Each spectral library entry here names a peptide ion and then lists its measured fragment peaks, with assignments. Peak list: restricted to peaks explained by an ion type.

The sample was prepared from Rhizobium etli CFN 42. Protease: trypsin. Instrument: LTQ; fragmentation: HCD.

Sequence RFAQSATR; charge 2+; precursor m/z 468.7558
    157.110 ; intensité 105 [y1-H2O]
    158.094 ; intensité 111 [y1-NH3]
    175.120 ; intensité 525 [y1]
    259.142 ; intensité 118 [y2-NH3]
    416.224 ; intensité 84 [y4-H2O]
    459.753 ; intensité 140 [prec-H2O 2+]
    460.244 ; intensité 999 [prec-NH3 2+]
    590.309 ; intensité 83 [b5]
    633.339 ; intensité 215 [y6]
    661.347 ; intensité 186 [b6]
    734.400 ; intensité 126 [a7]
    762.395 ; intensité 205 [b7]
    780.406 ; intensité 365 [y7]
P(correct): 99%

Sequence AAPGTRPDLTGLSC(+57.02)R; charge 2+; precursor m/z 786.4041
    175.120 ; intensité 476 [y1]
    405.158 ; intensité 82 [y3-NH3]
    554.307 ; intensité 143 [b6]
    592.288 ; intensité 79 [y5]
    693.338 ; intensité 149 [y6]
    706.853 ; intensité 850 [y13-NH3 2+]
    715.364 ; intensité 263 [y13 2+]
    766.389 ; intensité 999 [b8]
    777.399 ; intensité 412 [prec-H2O 2+]
    777.897 ; intensité 482 [prec-NH3 2+]
    806.425 ; intensité 992 [y7]
    1018.507 ; intensité 493 [y9]
    1150.629 ; intensité 145 [b12]
    1397.691 ; intensité 131 [b14]
P(correct): 99%